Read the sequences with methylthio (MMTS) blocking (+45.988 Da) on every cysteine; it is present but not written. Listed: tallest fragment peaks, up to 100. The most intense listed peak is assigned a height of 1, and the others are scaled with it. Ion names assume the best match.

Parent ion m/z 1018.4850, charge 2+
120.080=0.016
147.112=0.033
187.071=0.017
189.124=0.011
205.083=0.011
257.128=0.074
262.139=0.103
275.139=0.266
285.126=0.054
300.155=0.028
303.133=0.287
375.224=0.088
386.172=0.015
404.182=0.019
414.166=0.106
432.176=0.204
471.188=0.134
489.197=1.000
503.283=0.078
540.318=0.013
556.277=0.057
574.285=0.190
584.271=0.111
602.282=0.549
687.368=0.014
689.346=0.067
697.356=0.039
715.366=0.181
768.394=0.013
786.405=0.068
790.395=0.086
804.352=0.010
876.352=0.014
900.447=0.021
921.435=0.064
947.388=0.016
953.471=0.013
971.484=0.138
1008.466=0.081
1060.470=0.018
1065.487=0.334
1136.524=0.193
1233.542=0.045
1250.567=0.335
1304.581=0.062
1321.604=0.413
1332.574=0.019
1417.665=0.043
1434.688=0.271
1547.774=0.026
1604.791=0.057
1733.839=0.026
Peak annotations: 147.112 = y1; 262.139 = y2; 375.224 = y3; 503.283 = y4; 689.346 = y6; 790.395 = y7; 921.435 = y8; 1008.466 = y9; 1065.487 = y10; 1136.524 = y11; 1250.567 = y12; 1321.604 = y13; 1434.688 = y14; 1547.774 = y15; 1604.791 = y16; 1733.839 = y17; 303.133 = b2; 432.176 = b3; 489.197 = b4; 602.282 = b5; 715.366 = b6; 786.405 = b7; 900.447 = b8; 971.484 = b9; 1233.542 = y12-NH3; 1304.581 = y13-NH3; 1417.665 = y14-NH3; 285.126 = b2-H2O; 414.166 = b3-H2O; 471.188 = b4-H2O; 584.271 = b5-H2O; 697.356 = b6-H2O; 768.394 = b7-H2O; 953.471 = b9-H2O; 275.139 = a2; 404.182 = a3; 574.285 = a5; 687.368 = a6; 187.071 = int EG; 300.155 = int EGL; 120.080 = imm. F
Top hit: [Delta:H(2)C(2)]-EFEGLLANAGSMTDAQIDK (prob. 85%); else none of these (prob. 15%)
Monoisotopic mass: 2034.9568 Da; Matched intensity: 96%; Bond coverage: 16 of 18; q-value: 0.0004; From protein: DUF148 domain-containing protein (HPBE_LOCUS24191, A0A183GNC2); Protein positions: 36-54; Species: Heligmosomoides polygyrus; Order not shown by the fragments: E1-F2, D14-A15

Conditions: Sample: Heligmosomoides polygyrus bakeri. The sample: material: excretory-secretory products; time: L4 stage (6 days post infection). Digestion enzyme: trypsin. Acquisition was done on LTQ Orbitrap Elite.